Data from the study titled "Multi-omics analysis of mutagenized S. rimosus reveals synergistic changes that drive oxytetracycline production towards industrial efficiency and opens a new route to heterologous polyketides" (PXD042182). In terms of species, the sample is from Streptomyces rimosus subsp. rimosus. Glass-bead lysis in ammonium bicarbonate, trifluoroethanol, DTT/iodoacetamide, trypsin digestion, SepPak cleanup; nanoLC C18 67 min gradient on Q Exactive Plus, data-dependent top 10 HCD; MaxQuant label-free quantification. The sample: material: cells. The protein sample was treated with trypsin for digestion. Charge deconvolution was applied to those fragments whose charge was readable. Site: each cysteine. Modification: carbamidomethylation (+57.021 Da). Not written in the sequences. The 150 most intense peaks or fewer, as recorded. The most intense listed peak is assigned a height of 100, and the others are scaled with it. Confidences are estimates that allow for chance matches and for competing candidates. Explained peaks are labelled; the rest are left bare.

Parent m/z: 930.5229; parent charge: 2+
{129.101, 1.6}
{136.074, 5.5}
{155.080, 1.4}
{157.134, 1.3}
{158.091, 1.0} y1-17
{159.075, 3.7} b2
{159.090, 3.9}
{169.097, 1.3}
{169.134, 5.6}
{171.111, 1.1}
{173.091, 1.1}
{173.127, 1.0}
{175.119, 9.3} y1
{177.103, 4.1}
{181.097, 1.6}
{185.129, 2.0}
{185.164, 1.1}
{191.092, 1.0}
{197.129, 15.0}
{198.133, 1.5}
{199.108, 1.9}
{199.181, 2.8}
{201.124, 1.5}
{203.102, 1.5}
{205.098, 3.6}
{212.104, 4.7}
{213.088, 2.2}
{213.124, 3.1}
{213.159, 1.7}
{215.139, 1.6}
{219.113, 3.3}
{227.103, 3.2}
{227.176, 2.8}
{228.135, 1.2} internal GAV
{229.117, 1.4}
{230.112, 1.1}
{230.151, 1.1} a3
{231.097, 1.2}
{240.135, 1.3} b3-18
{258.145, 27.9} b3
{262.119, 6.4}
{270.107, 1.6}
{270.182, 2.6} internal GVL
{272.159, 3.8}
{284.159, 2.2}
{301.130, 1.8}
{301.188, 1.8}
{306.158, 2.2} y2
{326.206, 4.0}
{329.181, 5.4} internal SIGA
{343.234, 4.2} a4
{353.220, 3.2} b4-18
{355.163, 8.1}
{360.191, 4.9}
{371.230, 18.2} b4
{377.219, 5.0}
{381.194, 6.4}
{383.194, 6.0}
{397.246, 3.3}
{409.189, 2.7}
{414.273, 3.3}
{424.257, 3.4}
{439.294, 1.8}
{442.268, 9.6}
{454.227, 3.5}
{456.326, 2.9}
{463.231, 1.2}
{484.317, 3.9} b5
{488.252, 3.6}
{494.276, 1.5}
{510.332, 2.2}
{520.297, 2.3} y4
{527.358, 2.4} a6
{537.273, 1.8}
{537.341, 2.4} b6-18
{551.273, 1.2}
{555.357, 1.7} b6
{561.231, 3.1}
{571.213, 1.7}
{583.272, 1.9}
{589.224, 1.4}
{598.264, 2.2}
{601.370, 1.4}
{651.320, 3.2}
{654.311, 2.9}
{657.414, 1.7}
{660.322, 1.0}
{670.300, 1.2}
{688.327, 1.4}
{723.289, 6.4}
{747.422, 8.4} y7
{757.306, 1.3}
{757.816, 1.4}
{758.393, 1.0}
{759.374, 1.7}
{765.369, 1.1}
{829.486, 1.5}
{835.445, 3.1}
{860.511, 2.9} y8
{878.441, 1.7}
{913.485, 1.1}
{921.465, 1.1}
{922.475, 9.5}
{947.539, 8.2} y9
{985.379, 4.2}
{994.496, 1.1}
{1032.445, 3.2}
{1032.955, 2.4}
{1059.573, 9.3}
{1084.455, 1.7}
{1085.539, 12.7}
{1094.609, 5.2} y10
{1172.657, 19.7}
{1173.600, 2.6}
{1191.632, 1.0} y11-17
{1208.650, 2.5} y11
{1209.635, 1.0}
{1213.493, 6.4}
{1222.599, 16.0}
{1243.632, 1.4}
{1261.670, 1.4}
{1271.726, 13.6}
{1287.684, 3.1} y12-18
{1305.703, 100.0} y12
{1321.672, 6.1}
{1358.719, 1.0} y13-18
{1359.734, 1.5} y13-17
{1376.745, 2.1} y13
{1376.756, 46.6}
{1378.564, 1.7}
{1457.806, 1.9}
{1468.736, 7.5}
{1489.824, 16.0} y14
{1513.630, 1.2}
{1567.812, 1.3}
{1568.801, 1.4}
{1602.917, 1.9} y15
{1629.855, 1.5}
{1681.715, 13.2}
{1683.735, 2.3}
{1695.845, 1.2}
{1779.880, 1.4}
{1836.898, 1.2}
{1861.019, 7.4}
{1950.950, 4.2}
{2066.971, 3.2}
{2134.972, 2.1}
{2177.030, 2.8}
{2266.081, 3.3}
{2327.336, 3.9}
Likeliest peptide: TGVLIAPNFSIGAVLTMR
Assignment confidence: almost certain
Modified residues: none
Calculated monoisotopic mass: 1859.0339 Da
Precursor error: -1.4 ppm
Share of listed intensity explained: 36%
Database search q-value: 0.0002
Protein: 4-hydroxy-tetrahydrodipicolinate reductase (dapB, A0ABY3YY15)
Protein's organism: Streptomyces rimosus
Neutral mass: 1859.031 Da